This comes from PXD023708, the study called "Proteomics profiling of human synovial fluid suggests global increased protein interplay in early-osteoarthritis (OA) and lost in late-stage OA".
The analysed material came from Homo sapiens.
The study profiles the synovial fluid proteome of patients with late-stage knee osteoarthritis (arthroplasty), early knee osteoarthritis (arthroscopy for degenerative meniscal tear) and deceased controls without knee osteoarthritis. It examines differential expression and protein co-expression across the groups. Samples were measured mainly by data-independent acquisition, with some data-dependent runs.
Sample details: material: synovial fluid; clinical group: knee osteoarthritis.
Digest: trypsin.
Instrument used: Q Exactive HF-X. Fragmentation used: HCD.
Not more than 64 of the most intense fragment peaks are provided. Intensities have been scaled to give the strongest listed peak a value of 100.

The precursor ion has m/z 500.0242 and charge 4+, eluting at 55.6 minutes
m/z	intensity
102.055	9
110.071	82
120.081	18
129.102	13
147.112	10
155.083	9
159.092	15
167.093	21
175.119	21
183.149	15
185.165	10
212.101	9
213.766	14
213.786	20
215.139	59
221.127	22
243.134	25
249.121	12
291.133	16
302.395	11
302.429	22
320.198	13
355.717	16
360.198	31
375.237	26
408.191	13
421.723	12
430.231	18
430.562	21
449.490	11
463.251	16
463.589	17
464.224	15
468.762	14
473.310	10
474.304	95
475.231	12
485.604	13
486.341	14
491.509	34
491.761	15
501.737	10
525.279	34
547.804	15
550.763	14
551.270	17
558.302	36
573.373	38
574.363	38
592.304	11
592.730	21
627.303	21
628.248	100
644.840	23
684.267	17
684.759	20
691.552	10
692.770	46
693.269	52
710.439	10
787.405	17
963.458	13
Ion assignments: 175.12 [y1 +R]; 375.24 [y3 +VT]; 474.30 [y4 +V]; 573.37 [y5 +V]; 710.44 [y6 +H]; 355.72 [y6 2+]; 468.76 [y8 2+ +PE]; 547.80 [y10 2+ +AS]; 644.84 [y11 2+ +H(+57.02)]; 430.23 [y11 3+]; 463.25 [y12 3+ +V]; 787.41 [y13 2+ +W]; 525.28 [y13 3+]; 558.30 [y14 3+ +V]; 212.10 [b2 +NP]; 551.27 [internal-WVH(+57.02)A]; 102.06 [E immonium]; 110.07 [H immonium]; 159.09 [W immonium]; 430.56 [y11 3+ isotope]; 463.59 [y12 3+ isotope]
Rank 1: NPLVWVH(+57.02)ASPEHVVVTR
Confidence in the match: strong, 90%
Could also be: none
Theoretical neutral mass: 1996.0643 Da; Precursor mass error: +1.7 ppm; Matched intensity: 39%; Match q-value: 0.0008; Protein match: Inter-alpha-trypsin inhibitor heavy chain H4 (ITIH4, Q14624); Location: 789-805; Residues whose order the peaks leave open: N1-P2, A8-S9, P10-E11, V15-T16